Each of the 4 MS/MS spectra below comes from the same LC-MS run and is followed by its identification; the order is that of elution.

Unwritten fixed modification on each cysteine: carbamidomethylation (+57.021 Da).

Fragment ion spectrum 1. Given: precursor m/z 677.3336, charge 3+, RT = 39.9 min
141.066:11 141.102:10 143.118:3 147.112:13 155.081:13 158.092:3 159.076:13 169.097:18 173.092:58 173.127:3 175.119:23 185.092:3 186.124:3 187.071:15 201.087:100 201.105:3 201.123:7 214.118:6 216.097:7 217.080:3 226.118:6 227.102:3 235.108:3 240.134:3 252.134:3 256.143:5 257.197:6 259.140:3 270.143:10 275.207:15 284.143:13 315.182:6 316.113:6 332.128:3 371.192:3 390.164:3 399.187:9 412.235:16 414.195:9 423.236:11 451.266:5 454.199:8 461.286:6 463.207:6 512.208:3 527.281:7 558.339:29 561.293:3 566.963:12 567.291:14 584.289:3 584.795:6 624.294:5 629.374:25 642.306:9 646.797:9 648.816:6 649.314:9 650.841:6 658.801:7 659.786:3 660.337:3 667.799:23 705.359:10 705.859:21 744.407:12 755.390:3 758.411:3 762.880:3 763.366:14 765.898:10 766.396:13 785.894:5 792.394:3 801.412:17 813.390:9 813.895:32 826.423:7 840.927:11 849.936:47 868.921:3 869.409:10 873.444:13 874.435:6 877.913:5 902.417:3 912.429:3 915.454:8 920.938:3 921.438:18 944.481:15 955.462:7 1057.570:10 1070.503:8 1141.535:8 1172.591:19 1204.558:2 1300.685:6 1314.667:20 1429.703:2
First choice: AEMPATEKDLAEDAPWKK, very high
Peak annotations: y1 147.112; y2 275.207; y3 461.286; y4 558.339; y5 629.374; y6 744.407; y7 873.444; y8 944.481; y9 1057.570; y10 1172.591; y11 1300.685; y11^2+ 650.841; y13^2+ 765.898; y14^2+ 801.412; y15^2+ 849.936; y15^3+ 566.963; y16^2+ 915.454; b2 201.087; b3 332.128; y2-18 257.197; y15-18^2+ 840.927; a2 173.092; internal-PA-28 141.102; internal-DA-28 159.076; internal-PA 169.097; internal-DA 187.071; internal-PAT-18 252.134; internal-PAT 270.143; internal-WK 315.182; internal-AED 316.113; internal-PATE 399.187; internal-PWK 412.235; internal-PATEK 527.281; internal-PATEKD 642.306; y13^2+ isotope 766.396

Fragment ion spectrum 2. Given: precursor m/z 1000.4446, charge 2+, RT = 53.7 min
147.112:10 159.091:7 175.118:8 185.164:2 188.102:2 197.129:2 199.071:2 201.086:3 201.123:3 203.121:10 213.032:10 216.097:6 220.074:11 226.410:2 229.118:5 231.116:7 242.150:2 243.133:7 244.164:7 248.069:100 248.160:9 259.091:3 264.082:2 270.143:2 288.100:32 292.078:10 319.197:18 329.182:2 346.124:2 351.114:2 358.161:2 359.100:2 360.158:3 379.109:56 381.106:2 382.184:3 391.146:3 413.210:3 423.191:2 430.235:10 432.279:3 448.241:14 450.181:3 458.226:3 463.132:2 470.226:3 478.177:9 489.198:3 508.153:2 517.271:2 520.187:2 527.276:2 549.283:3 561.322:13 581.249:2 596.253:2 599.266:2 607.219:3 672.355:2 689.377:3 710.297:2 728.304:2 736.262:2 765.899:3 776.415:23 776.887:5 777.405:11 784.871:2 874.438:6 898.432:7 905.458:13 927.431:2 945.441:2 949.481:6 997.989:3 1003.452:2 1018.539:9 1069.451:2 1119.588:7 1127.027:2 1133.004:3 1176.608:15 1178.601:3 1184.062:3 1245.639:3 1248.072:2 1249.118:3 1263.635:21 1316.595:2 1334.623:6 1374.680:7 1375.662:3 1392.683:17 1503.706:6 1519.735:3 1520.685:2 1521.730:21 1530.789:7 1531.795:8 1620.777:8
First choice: SCMVEESGTLESQLEATK selected as M+1, high
Peak annotations: y1 147.112; y2 248.160; y3 319.197; y4 448.241; y5 561.322; y6 689.377; y7 776.415; y8 905.458; y9 1018.539; y10 1119.588; y11 1176.608; y12 1263.635; y13 1392.683; y14 1521.730; b2 248.069; b3 379.109; b4 478.177; b5 607.219; b6 736.262; y6-17 672.355; y12-18 1245.639; y13-18 1374.680; y13-17 1375.662; y14-18 1503.706; a2 220.074; a3 351.114; a4 450.181; internal-SQ-28 188.102; internal-EA 201.086; internal-VE-28 201.123; internal-MV-28 203.121; internal-SQ 216.097; internal-VE 229.118; internal-MV 231.116; internal-QL 242.150; internal-LE 243.133; internal-EE 259.091; internal-CM-28 264.082; internal-CM 292.078; internal-SQL 329.182; internal-EES 346.124; internal-VEE 358.161; internal-MVE 360.158; internal-CMV 391.146; internal-LESQ 458.226; internal-MVEE 489.198; internal-CMVE 520.187

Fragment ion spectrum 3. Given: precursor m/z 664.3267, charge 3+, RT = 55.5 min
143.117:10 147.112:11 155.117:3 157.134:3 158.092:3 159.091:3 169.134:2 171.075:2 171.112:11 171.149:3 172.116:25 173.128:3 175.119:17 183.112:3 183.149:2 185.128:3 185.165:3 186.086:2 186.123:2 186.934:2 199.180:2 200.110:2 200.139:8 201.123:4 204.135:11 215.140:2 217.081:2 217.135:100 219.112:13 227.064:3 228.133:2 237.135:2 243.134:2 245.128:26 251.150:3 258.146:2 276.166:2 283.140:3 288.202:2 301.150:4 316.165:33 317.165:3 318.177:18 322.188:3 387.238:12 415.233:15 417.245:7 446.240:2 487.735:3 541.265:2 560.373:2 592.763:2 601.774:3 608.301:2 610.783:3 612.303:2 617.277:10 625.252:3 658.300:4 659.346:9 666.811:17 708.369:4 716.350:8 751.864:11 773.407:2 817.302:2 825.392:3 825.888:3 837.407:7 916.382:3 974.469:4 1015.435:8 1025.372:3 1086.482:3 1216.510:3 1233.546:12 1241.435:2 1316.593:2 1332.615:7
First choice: MIPFAVVGSDHEYQVNGK, very high
Peak annotations: y1 147.112; y2 204.135; y3 318.177; y4 417.245; y6 708.369; y7 837.407; y8 974.469; y8^2+ 487.735; y11 1233.546; y11^2+ 617.277; y12 1332.615; y12^2+ 666.811; y13^2+ 716.350; y14^2+ 751.864; y15^2+ 825.392; b2 245.128; b6 659.346; y2-18 186.123; y3-17 301.150; y11-17 1216.510; y12-17^2+ 658.300; a2 217.135; internal-AV-28 143.117; internal-AV 171.112; internal-QV-28 200.139; internal-FA 219.112; internal-QV 228.133; internal-PFA 316.165; internal-PFAV 415.233; y15^2+ isotope 825.888

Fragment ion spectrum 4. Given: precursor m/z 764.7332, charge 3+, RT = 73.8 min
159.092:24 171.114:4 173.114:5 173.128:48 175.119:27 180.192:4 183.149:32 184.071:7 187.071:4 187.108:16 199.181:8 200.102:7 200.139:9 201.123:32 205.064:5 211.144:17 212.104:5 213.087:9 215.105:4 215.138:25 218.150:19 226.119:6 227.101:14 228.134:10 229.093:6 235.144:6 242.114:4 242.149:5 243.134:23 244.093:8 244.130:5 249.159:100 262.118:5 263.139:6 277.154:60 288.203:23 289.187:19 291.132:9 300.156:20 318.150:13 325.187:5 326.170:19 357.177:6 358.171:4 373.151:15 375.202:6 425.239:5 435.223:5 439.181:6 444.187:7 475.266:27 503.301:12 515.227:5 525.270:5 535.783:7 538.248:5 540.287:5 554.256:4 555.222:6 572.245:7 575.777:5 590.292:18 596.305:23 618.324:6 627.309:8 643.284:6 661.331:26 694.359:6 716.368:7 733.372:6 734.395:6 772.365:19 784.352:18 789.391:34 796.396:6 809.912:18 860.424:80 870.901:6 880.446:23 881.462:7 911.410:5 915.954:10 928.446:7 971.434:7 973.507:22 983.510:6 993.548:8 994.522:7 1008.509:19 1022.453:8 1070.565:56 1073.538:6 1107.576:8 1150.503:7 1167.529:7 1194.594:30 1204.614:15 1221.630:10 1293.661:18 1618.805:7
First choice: LYVDKNFINNPLAQADWAAK selected as M+1, high
Peak annotations: y2 218.150; y3 289.187; y4 475.266; y5 590.292; y6 661.331; y7 789.391; y8 860.424; y9 973.507; y10 1070.565; y10^2+ 535.783; b2 277.154; b7 880.446; b8 993.548; b9 1107.576; b10 1221.630; y2-18 200.139; y2-17 201.123; y7-17 772.365; b6-17 716.368; b10-17 1204.614; a2 249.159; internal-PL-28 183.149; internal-AD 187.071; internal-VD-28 187.108; internal-AQ 200.102; internal-PL 211.144; internal-NP 212.104; internal-VD 215.105; internal-IN 228.134; internal-NN 229.093; internal-YV-28 235.144; internal-DK 244.130; internal-NF 262.118; internal-YV 263.139; internal-NPL 325.187; internal-DKN 358.171; internal-ADW 373.151; internal-NFI 375.202; internal-ADWA 444.187; internal-PLAQAD 596.305; imm(W) 159.092

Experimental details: Origin (species): Homo sapiens. Sample details: clinical group: rheumatoid arthritis; material: CD8+ T cells; treatment: tocilizumab; time: 4 months; method: LC-MS/MS Q Exactive. Fragmentation: HCD.